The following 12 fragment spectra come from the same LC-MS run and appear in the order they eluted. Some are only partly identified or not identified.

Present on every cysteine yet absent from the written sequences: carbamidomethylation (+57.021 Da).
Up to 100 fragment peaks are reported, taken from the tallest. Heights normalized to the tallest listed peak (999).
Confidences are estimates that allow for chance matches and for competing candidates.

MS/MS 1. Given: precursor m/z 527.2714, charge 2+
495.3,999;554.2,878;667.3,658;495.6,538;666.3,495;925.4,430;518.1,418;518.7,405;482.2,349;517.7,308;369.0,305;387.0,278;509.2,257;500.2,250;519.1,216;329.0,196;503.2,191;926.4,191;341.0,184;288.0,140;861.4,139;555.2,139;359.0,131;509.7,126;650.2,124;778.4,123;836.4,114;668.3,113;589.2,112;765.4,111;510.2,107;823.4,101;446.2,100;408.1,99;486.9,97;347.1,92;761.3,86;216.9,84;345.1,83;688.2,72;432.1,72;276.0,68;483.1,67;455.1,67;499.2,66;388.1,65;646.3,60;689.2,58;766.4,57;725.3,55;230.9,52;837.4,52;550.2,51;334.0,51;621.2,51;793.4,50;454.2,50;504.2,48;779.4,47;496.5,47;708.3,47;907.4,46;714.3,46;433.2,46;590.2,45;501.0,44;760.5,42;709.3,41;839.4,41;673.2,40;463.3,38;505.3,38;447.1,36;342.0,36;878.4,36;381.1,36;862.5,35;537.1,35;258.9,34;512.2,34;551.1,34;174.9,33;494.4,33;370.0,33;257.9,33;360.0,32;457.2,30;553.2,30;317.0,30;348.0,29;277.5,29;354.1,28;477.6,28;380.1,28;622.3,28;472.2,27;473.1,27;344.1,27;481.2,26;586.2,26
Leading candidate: TDAVYASGIR isolated at M+1 [near certain, 99%]
Calculated monoisotopic mass: 1051.5298 Da
Cleavages seen: 7 of 9
Labelled peaks:
mz,ion
216.9,b2
288.0,b3
345.1,y3
359.0,a4
369.0,b4-H2O
370.0,b4-H2O iso1
387.0,b4
388.1,b4 iso1
432.1,y4
503.2,y5
504.2,y5 iso1
518.1,parent-H2O(2+)
518.7,parent-NH3(2+)
550.2,b5
621.2,b6
622.3,b6 iso1
666.3,y6
708.3,b7
765.4,y7
766.4,y7 iso1
836.4,y8
837.4,y8 iso1
878.4,b9

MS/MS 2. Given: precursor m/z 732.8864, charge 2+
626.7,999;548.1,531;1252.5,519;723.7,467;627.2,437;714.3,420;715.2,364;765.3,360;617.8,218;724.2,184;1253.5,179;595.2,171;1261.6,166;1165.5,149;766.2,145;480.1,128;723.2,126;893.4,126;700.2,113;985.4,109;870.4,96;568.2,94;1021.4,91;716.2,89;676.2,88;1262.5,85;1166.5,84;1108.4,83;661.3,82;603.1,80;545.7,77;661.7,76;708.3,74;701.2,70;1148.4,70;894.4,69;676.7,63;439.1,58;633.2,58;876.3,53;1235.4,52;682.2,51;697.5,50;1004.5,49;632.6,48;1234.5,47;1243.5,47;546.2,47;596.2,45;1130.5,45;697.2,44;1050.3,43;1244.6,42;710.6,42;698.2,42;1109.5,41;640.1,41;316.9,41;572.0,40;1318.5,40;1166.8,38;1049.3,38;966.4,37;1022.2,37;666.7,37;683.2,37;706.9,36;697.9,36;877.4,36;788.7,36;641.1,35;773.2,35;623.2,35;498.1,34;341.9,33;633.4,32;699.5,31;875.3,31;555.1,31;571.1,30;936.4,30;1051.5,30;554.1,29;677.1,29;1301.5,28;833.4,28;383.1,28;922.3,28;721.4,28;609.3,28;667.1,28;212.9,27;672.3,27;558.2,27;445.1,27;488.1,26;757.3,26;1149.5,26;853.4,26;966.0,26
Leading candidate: IVSGSQQGLDYLGK [near certain, 99%]
Calculated monoisotopic mass: 1463.7620 Da
Cleavages seen: 12 of 13
Labelled peaks:
mz,ion
480.1,y4
554.1,b6-H2O
555.1,b6-NH3
595.2,y5
596.2,y5 iso1
617.8,y12-H2O(2+)
626.7,y12(2+)
672.3,a7
676.2,y13(2+)
682.2,b7-H2O
700.2,b7
708.3,y6
723.7,parent-H2O(2+)
757.3,b8
765.3,y7
766.2,y7 iso1
853.4,b9-NH3
870.4,b9
875.3,y8-H2O
893.4,y8
894.4,y8 iso1
985.4,b10
1004.5,y9-NH3
1021.4,y9
1022.2,y9 iso1
1108.4,y10
1109.5,y10 iso1
1130.5,b11-H2O
1165.5,y11
1166.5,y11 iso1
1234.5,y12-H2O
1243.5,b12-H2O
1252.5,y12
1253.5,y12 iso1
1261.6,b12
1262.5,b12 iso1
1301.5,b13-NH3
1318.5,b13

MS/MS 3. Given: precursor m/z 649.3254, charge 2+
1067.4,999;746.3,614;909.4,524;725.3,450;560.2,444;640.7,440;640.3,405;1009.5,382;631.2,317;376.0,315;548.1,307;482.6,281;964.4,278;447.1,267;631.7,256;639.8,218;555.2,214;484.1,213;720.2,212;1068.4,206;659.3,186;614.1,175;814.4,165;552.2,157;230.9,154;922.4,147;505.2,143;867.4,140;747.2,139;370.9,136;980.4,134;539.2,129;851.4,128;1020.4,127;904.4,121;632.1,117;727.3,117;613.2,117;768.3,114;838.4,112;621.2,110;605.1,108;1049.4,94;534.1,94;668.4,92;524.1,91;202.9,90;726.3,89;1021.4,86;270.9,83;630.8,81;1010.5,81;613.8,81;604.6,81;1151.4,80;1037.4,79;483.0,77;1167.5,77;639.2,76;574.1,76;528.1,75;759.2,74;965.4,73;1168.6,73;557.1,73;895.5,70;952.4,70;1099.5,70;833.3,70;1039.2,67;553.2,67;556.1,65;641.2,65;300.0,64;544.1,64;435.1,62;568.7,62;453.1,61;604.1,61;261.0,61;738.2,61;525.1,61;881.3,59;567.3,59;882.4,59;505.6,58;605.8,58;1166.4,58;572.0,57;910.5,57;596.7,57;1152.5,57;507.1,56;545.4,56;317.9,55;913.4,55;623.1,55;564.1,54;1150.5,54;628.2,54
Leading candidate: MVSAYSVIAN(deam)GGK [near certain, 99%]
Calculated monoisotopic mass: 1296.6384 Da
Cleavages seen: 11 of 12
Labelled peaks:
mz,ion
202.9,a2
230.9,b2
261.0,y3
300.0,b3-H2O
317.9,b3
376.0,y4
447.1,y5
524.1,a5
534.1,b5-H2O
552.2,b5
553.2,b5 iso1
560.2,y6
621.2,b6-H2O
639.2,b6
640.7,parent-H2O(2+)
659.3,y7
720.2,b7-H2O
738.2,b7
746.3,y8
747.2,y8 iso1
833.3,b8-H2O
851.4,b8
904.4,b9-H2O
909.4,y9
910.5,y9 iso1
922.4,b9
980.4,y10
1020.4,b10-NH3
1021.4,b10-NH3 iso1
1037.4,b10
1049.4,y11-H2O
1067.4,y11
1068.4,y11 iso1
1151.4,b12
1152.5,b12 iso1
1166.4,y12

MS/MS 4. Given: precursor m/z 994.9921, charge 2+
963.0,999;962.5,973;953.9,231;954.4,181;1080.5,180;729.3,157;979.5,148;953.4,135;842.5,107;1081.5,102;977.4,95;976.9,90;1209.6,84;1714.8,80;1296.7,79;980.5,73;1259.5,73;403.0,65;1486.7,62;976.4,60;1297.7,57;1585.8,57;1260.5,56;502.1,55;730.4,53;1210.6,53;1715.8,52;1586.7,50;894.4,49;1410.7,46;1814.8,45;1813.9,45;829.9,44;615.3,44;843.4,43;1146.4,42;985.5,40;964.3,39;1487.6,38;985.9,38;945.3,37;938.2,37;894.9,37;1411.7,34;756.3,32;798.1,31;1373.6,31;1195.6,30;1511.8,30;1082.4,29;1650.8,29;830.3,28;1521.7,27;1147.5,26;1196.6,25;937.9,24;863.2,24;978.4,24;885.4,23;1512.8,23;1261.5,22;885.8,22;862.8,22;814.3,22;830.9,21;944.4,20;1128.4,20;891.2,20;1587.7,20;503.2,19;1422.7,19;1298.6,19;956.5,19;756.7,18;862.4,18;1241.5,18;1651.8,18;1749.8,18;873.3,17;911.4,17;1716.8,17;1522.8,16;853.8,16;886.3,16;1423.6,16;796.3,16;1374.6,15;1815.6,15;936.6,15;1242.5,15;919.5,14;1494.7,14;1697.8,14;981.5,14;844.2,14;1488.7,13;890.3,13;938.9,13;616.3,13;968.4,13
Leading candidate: LSEM(ox)TNSETHLNIVEVR isolated at M+1 [near certain, 99%]
Calculated monoisotopic mass: 1986.9681 Da
Cleavages seen: 16 of 16
Labelled peaks:
mz,ion
502.1,y4
503.2,y4 iso1
615.3,y5
616.3,y5 iso1
729.3,y6
730.4,y6 iso1
829.9,y14(2+)
842.5,y7
843.4,y7 iso1
894.4,y15(2+)
937.9,y16(2+)
962.5,y8-NH3
979.5,y8
980.5,y8 iso1
985.5,parent-H2O(2+)
1080.5,y9
1081.5,y9 iso1
1146.4,b10
1147.5,b10 iso1
1209.6,y10
1210.6,y10 iso1
1259.5,b11
1260.5,b11 iso1
1296.7,y11
1297.7,y11 iso1
1373.6,b12
1374.6,b12 iso1
1410.7,y12
1411.7,y12 iso1
1486.7,b13
1487.6,b13 iso1
1511.8,y13
1512.8,y13 iso1
1585.8,b14
1586.7,b14 iso1
1714.8,b15
1715.8,b15 iso1
1813.9,b16
1814.8,b16 iso1

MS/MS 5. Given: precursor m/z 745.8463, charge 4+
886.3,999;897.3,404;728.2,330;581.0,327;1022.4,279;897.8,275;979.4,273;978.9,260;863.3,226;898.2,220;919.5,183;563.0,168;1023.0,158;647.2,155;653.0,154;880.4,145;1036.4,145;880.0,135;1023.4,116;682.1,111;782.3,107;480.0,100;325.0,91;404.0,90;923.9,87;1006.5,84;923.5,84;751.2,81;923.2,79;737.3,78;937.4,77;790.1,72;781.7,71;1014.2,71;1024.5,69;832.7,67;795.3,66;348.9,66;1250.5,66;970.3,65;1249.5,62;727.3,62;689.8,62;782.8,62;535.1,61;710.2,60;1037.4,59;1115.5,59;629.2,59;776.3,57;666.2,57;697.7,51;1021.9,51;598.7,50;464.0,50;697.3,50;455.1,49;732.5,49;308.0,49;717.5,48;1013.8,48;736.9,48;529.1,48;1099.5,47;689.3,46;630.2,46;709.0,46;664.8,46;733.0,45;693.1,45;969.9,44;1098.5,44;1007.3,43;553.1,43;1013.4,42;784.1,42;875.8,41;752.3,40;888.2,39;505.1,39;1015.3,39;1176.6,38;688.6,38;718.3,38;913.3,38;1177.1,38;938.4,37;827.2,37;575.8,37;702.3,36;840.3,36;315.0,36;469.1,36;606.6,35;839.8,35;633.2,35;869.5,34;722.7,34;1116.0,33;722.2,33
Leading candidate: NPIPPTMWSYN(deam)DAVQDDKYDPDAAKK [toss-up, 55%]; else NPIPPTMWSYNDAVQ(deam)DDKYDPDAAKK [long shot, 30%]
Labelled peaks, assuming the first:
mz,ion
325.0,b3
653.0,y17(3+)
682.1,y18(3+)
751.2,b7
752.3,b7 iso1
886.3,y23(3+)
897.3,y16(2+)
919.5,b8-H2O
923.9,y24(3+)
937.4,b8
938.4,b8 iso1
979.4,y17(2+)
1006.5,b9-H2O
1007.3,b9-H2O iso1
1022.4,y18(2+)

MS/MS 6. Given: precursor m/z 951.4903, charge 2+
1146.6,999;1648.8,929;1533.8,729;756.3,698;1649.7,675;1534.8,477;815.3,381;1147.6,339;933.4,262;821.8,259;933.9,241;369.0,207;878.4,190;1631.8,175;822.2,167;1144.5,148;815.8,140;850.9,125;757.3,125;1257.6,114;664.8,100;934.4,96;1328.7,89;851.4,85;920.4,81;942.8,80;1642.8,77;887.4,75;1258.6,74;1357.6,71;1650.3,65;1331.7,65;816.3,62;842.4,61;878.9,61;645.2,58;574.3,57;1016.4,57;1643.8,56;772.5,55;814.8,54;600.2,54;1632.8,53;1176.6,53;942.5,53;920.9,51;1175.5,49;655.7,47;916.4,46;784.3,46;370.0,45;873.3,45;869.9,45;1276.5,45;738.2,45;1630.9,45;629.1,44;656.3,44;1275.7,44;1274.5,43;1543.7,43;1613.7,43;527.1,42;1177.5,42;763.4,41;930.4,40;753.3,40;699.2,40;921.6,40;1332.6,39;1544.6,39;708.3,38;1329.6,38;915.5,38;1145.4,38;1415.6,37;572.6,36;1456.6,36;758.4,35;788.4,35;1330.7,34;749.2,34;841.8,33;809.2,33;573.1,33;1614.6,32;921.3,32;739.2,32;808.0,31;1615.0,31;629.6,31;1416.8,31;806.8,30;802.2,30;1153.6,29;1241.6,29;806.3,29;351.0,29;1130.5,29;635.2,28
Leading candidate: RPN(deam)SQGDPYQIASQVLK [very likely, 90%]; else RPNSQ(deam)GDPYQIASQVLK [long shot, 5%]
Calculated monoisotopic mass: 1900.9643 Da
Cleavages seen: 11 of 16
Labelled peaks, assuming the first:
mz,ion
369.0,b3
370.0,b3 iso1
574.3,y5
664.8,b12(2+)
738.2,b7-H2O
756.3,b7
757.3,b7 iso1
815.8,y15-H2O(2+)
821.8,b15(2+)
878.4,b16(2+)
1016.4,b9
1144.5,b10
1145.4,b10 iso1
1146.6,y10
1147.6,y10 iso1
1257.6,b11
1258.6,b11 iso1
1328.7,b12
1329.6,b12 iso1
1415.6,b13
1416.8,b13 iso1
1533.8,y14
1534.8,y14 iso1
1543.7,b14
1544.6,b14 iso1
1631.8,y15-NH3
1632.8,y15-NH3 iso1
1642.8,b15
1643.8,b15 iso1
1648.8,y15
1649.7,y15 iso1

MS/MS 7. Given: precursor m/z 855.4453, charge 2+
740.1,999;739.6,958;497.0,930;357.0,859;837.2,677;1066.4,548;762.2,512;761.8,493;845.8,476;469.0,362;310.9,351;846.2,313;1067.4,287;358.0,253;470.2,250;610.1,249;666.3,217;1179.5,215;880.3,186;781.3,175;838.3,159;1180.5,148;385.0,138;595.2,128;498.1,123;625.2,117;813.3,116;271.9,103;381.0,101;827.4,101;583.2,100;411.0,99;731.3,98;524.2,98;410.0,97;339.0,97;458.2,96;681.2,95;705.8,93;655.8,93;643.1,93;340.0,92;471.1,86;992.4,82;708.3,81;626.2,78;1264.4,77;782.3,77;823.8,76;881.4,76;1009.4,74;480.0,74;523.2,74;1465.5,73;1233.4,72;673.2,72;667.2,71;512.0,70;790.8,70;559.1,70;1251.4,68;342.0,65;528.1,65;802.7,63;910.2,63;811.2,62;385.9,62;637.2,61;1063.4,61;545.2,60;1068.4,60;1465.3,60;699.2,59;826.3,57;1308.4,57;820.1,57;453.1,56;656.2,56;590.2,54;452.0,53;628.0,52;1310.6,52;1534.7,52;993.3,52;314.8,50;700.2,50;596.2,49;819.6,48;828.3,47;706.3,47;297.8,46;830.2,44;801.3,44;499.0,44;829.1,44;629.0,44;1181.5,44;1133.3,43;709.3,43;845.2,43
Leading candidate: ETPAMLGEVDAHGLIR isolated at M+1 [very likely, 90%]
Calculated monoisotopic mass: 1707.8614 Da
Cleavages seen: 12 of 15
Labelled peaks:
mz,ion
381.0,b4-H2O
458.2,y4
512.0,b5-H2O
590.2,y11(2+)
595.2,y5
596.2,y5 iso1
625.2,b6-H2O
643.1,b6
655.8,y12(2+)
666.3,y6
667.2,y6 iso1
700.2,b7
740.1,y14(2+)
781.3,y7
782.3,y7 iso1
801.3,a8
811.2,b8-H2O
845.8,parent-H2O(2+)
880.3,y8
881.4,y8 iso1
910.2,b9-H2O
992.4,y9-NH3
993.3,y9-NH3 iso1
1009.4,y9
1066.4,y10
1067.4,y10 iso1
1179.5,y11
1180.5,y11 iso1
1233.4,b12-H2O
1251.4,b12
1308.4,b13
1310.6,y12
1534.7,b15

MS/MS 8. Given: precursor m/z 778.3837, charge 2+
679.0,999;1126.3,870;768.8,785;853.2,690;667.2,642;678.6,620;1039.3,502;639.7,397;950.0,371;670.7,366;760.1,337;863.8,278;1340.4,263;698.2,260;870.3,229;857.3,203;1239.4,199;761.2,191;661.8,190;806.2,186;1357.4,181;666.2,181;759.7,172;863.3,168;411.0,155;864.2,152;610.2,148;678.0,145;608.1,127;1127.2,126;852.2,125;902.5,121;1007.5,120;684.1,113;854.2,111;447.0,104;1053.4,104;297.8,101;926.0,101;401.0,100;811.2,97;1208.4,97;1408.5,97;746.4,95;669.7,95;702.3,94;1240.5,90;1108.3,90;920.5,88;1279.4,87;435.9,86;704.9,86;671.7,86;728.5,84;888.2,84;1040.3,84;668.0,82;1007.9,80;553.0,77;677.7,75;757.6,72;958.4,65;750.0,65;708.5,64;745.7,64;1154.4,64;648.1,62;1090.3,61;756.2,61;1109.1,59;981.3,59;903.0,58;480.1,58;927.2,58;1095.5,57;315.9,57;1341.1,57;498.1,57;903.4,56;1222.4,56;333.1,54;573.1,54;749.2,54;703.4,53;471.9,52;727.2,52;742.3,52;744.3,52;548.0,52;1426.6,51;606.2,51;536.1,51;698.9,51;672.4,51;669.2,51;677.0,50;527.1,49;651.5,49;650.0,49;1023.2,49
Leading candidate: TLTISWWGYNGEK isolated at M+1 [near certain, 99%]
Calculated monoisotopic mass: 1553.7514 Da
Cleavages seen: 12 of 12
Labelled peaks:
mz,ion
333.1,y3
401.0,a4
411.0,b4-H2O
447.0,y4
498.1,b5-H2O
610.2,y5
650.0,y6-NH3
667.2,y6
668.0,y6 iso1
670.7,y11(2+)
684.1,b6-H2O
702.3,b6
703.4,b6 iso1
727.2,y12(2+)
768.8,parent-H2O(2+)
853.2,y7
854.2,y7 iso1
870.3,b7-H2O
888.2,b7
1039.3,y8
1040.3,y8 iso1
1090.3,b9-H2O
1108.3,b9
1126.3,y9
1127.2,y9 iso1
1239.4,y10
1240.5,y10 iso1
1279.4,b11
1340.4,y11
1408.5,b12

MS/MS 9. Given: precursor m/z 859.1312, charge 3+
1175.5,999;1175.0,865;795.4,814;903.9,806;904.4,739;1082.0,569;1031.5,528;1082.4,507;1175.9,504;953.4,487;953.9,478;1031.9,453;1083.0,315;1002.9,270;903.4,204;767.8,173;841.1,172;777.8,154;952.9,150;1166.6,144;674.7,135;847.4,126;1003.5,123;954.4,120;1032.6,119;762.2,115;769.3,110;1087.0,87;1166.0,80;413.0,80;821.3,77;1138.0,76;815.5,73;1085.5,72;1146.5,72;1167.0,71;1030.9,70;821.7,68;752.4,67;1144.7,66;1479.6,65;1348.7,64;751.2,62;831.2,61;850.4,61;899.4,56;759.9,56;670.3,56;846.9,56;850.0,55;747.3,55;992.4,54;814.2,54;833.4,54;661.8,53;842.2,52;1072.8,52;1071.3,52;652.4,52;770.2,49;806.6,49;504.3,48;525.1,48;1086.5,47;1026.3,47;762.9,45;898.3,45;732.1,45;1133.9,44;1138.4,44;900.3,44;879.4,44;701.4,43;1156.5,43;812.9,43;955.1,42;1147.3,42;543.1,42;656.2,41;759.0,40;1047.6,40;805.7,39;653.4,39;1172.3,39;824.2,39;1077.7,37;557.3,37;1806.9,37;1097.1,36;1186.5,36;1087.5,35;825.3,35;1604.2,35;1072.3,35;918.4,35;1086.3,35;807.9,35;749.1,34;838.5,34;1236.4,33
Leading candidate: IIGETGVVPVIN(deam)QIELHPDFQQK [toss-up, 50%]; else IIGETGVVPVINQ(deam)IELHPDFQQK [long shot, 15%]; else IIGETGVVPVINQIELHPDFQQ(deam)K [long shot, 10%]; else IIGETGVVPVINQIELHPDFQ(deam)QK [long shot, 10%]
Labelled peaks, assuming the first:
mz,ion
670.3,b7
762.2,y6
769.3,b8
770.2,b8 iso1
777.8,y21-H2O(3+)
899.4,y7
903.9,y15(2+)
953.4,y16(2+)
1002.9,y17(2+)
1031.5,y18(2+)
1082.0,y19(2+)
1087.0,b20(2+)
1166.0,y21-H2O(2+)
1175.5,y21(2+)
1806.9,y15

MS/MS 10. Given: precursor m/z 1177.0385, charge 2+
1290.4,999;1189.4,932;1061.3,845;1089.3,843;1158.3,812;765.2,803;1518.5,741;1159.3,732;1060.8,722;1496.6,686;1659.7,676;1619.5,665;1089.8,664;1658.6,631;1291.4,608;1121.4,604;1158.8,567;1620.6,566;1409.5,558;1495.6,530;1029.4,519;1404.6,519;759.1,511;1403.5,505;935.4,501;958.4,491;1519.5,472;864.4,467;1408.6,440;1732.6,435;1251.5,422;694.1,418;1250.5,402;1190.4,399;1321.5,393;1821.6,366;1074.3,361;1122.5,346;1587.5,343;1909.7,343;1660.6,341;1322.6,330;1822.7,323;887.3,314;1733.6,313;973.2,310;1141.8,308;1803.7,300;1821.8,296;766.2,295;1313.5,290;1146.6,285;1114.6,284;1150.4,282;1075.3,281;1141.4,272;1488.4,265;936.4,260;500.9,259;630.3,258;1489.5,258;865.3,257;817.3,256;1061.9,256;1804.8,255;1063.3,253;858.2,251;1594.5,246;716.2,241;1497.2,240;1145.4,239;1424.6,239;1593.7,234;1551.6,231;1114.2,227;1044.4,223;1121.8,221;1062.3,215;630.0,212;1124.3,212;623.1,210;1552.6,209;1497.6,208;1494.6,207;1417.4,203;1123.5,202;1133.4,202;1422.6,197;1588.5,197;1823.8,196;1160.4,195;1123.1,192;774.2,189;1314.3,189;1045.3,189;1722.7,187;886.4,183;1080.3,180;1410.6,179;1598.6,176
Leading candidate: GN(deam)ITYALTDLTDTDVEEYYR [toss-up, 55%]; else GNITYALTDLTDTDVEEYYR isolated at M+1 [long shot, 20%]
Labelled peaks, assuming the first:
mz,ion
630.3,y4
716.2,b7-H2O
759.1,y5
817.3,b8-H2O
858.2,y6
973.2,y7
1063.3,b10
1074.3,y8
1075.3,y8 iso1
1189.4,y9
1190.4,y9 iso1
1290.4,y10
1291.4,y10 iso1
1403.5,y11
1404.6,y11 iso1
1495.6,b14
1518.5,y12
1519.5,y12 iso1
1619.5,y13
1620.6,y13 iso1
1732.6,y14
1733.6,y14 iso1
1803.7,y15
1804.8,y15 iso1

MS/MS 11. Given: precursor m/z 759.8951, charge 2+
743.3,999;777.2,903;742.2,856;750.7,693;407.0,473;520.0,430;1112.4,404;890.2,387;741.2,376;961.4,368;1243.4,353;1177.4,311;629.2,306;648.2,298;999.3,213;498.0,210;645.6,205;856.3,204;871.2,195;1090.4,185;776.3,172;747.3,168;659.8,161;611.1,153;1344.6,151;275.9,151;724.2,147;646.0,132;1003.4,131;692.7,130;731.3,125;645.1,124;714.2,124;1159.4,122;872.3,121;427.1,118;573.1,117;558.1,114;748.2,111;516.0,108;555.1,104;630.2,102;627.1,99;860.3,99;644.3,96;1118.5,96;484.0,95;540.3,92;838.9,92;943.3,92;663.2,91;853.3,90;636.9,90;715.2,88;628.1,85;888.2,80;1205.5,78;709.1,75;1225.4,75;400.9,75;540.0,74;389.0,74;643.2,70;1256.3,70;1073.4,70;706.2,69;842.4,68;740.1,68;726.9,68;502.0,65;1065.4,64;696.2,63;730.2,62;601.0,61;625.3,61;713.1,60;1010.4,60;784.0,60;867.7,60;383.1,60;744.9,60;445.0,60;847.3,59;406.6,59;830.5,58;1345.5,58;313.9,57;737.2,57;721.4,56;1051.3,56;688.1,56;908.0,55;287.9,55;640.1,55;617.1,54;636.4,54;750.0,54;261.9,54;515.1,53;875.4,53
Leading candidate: LDISEAIEQLMTR [near certain, 99%]
Calculated monoisotopic mass: 1517.7759 Da
Cleavages seen: 10 of 12
Labelled peaks:
mz,ion
275.9,y2
407.0,y3
502.0,y4-H2O
520.0,y4
540.0,b5-H2O
558.1,b5
611.1,b6-H2O
629.2,b6
648.2,y5
724.2,b7-H2O
742.2,b7
750.7,parent-H2O(2+)
777.2,y6
853.3,b8-H2O
871.2,b8
890.2,y7
943.3,y8-H2O
961.4,y8
999.3,b9
1073.4,y9-NH3
1090.4,y9
1112.4,b10
1159.4,y10-H2O
1177.4,y10
1225.4,b11-H2O
1243.4,b11
1344.6,b12
1345.5,b12 iso1

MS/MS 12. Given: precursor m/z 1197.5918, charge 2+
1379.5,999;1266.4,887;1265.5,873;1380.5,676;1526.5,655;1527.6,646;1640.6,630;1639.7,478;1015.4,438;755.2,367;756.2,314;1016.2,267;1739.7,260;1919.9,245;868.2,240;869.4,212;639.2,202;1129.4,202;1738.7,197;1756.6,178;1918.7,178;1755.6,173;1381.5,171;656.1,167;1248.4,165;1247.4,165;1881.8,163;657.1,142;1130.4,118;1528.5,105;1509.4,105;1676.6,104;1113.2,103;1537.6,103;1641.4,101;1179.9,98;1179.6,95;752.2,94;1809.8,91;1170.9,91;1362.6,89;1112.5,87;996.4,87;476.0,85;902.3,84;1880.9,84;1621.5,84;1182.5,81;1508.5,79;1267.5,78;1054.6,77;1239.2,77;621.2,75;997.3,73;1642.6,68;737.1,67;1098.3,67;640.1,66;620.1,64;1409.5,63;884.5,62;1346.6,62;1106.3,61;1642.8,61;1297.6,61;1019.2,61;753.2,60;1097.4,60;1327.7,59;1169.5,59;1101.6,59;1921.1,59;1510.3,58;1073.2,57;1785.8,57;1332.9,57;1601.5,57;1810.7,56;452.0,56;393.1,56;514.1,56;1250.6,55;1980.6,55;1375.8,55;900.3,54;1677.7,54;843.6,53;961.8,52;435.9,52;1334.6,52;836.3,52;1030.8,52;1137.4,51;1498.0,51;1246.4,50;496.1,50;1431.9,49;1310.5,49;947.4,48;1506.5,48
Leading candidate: N(deam)GEIVAAVIFNPATDELYTAER [very likely, 95%]
Calculated monoisotopic mass: 2393.1751 Da
Cleavages seen: 12 of 21
Labelled peaks:
mz,ion
476.0,y4
496.1,b5-H2O
514.1,b5
639.2,y5
640.1,y5 iso1
656.1,b7
737.1,b8-H2O
752.2,y6
755.2,b8
868.2,b9
996.4,y8
1015.4,b10
1016.2,b10 iso1
1097.4,y9
1112.5,b11-NH3
1129.4,b11
1130.4,b11 iso1
1247.4,y11-H2O
1248.4,y11-NH3
1265.5,y11
1297.6,b13
1379.5,y12
1380.5,y12 iso1
1508.5,y13-H2O
1526.5,y13
1527.6,y13 iso1
1639.7,y14
1738.7,y15
1739.7,y15 iso1
1755.6,b17
1756.6,b17 iso1
1809.8,y16
1810.7,y16 iso1
1880.9,y17
1918.7,b18
1919.9,b18 iso1

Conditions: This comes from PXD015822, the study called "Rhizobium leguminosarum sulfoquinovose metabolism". The sample analysed here came from Rhizobium cf. leguminosarum. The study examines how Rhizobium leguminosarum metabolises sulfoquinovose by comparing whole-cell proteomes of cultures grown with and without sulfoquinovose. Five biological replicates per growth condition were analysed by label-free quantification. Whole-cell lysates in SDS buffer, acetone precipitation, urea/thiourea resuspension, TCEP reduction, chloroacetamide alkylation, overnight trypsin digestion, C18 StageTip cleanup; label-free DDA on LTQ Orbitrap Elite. Experimental condition: material: whole cell lysate; treatment: sulfoquinovose. Digest: trypsin. Acquisition details: instrument LTQ Orbitrap Elite, fragmentation CID. Expect fragment mass errors of up to 0.5 m/z.